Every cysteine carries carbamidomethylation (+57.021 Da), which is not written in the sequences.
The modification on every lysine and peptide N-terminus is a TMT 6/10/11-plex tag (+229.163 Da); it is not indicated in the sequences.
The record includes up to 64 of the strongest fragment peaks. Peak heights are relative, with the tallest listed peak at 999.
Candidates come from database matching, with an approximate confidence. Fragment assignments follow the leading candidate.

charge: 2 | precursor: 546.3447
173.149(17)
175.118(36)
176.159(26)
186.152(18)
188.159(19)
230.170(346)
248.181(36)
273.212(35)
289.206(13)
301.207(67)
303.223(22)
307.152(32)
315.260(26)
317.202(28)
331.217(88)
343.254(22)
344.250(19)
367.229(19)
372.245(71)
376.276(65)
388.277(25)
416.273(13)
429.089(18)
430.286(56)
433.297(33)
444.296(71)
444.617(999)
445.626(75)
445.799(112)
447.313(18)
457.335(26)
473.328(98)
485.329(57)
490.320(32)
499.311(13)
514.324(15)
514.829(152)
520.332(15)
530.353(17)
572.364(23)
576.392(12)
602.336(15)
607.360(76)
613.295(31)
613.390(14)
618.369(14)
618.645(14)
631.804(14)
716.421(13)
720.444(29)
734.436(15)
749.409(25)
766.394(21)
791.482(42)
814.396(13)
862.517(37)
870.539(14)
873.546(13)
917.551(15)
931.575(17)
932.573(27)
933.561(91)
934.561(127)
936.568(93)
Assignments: {"376.276": "y1 +K", "433.297": "y2 +G", "520.332": "y3 +S", "607.360": "y4 +S", "720.444": "y5 +I", "791.482": "y6 +A", "301.207": "b1 +A", "372.245": "b2 +A", "485.329": "b3 +I", "572.364": "b4 +S", "716.421": "b6 +SG", "416.273": "y2-NH3", "273.212": "a1", "344.250": "a2", "457.335": "a3", "230.170": "whole tag"}
Assignment: AAISSGK
ID confidence: 0.99
Mods: only the fixed ones | Explained intensity: 25% | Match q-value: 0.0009 | Neutral mass: 1090.675 Da

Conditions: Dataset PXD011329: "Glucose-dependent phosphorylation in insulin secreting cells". Species: Rattus norvegicus. Sample details: strain: INS-1E; material: cell lysate; medium: Krebs-Ringer bicarbonate HEPES buffer; multiplexed conditions: high glucose 16.7 mM and low glucose 2.5 mM at 5, 30 and 60 min. The protease here was trypsin. These spectra were measured on LTQ Orbitrap Elite.